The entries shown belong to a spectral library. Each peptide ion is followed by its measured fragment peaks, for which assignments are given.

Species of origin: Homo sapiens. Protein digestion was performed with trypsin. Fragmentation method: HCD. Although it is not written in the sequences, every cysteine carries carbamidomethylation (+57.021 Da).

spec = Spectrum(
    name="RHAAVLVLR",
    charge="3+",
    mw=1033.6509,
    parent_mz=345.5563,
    masses=[72.081, 86.097, 89.060, 98.984, 110.071, 111.117, 112.087, 115.086, 116.070, 120.080, 120.089, 129.052, 133.086, 133.589, 139.097, 143.117, 147.586, 156.112, 157.107, 158.092, 169.108, 171.112, 174.991, 175.118, 176.988, 183.105, 185.164, 187.110, 197.127, 204.626, 213.159, 218.624, 233.164, 235.118, 250.999, 252.943, 252.996, 253.092, 254.160, 271.175, 273.647, 273.901, 277.139, 288.201, 294.166, 329.208, 337.208, 365.202, 370.243, 387.270, 387.701, 408.245, 409.228, 436.239, 500.353, 507.313, 535.308, 546.289, 599.421, 620.389, 648.388, 661.313, 670.455, 739.172],
    heights=[72, 100, 5, 25, 17, 3, 8, 4, 1, 28, 1, 1, 5, 4, 5, 6, 8, 6, 4, 6, 4, 1, 22, 48, 9, 17, 16, 1, 3, 5, 14, 13, 12, 3, 4, 1, 7, 4, 3, 11, 5, 6, 4, 19, 23, 1, 4, 20, 1, 30, 1, 13, 18, 36, 35, 13, 15, 5, 9, 1, 1, 3, 3, 2],
    annotation=["immonium V", "immonium L/I", "", "", "immonium H", "", "immonium R-NH3", "", "", "", "", "", "", "", "", "int AV-CO", "b2(2+)", "", "y1-H2O", "y1-NH3", "", "int AV", "", "y1", "", "b3(2+)", "int VL-CO", "", "", "", "int VL", "b4(2+)", "", "", "", "", "", "", "", "y2-NH3", "", "", "b2-NH3", "y2", "b2", "", "a3", "b3", "y3-NH3", "y3", "", "a4", "", "b4", "y4", "a5", "b5", "", "y5", "", "b6", "", "y6", ""]
)
ID confidence: very high, 99%

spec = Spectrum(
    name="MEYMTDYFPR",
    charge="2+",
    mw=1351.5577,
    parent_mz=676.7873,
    masses=[102.055, 104.053, 110.072, 120.081, 129.102, 130.086, 136.076, 137.116, 143.118, 147.113, 155.127, 159.091, 173.092, 173.128, 175.119, 177.102, 187.108, 187.144, 188.074, 201.086, 201.123, 205.097, 215.139, 219.113, 226.082, 231.097, 233.095, 233.164, 244.092, 255.144, 260.197, 261.090, 265.119, 267.115, 272.172, 375.234, 419.241, 424.153, 447.223, 466.273, 481.735, 577.270, 580.804, 582.304, 638.319, 690.355, 695.832, 697.331, 753.346, 776.915, 777.405, 791.856, 798.379, 809.455, 826.878, 865.409, 884.392, 885.862, 929.418, 957.927, 961.463, 962.466, 1092.481, 1221.528],
    heights=[19, 47, 13, 100, 17, 9, 56, 14, 13, 15, 13, 6, 11, 9, 12, 31, 7, 15, 28, 9, 10, 15, 7, 11, 12, 8, 65, 15, 23, 8, 16, 86, 9, 19, 23, 8, 11, 31, 6, 10, 12, 10, 21, 48, 12, 6, 7, 22, 6, 9, 7, 13, 68, 12, 9, 7, 15, 19, 50, 7, 7, 20, 72, 15],
    annotation=["immonium E", "immonium M", "", "immonium F", "", "", "immonium Y", "", "", "", "", "", "", "", "y1", "", "", "", "", "", "", "", "", "", "", "", "a2", "", "", "y2-NH3", "", "b2", "", "", "y2", "", "y3", "b3", "", "", "", "", "", "y4", "", "", "", "y5", "", "", "", "", "y6", "", "", "", "", "", "y7", "", "", "", "y8", "y9"]
)
ID confidence: very high, 99%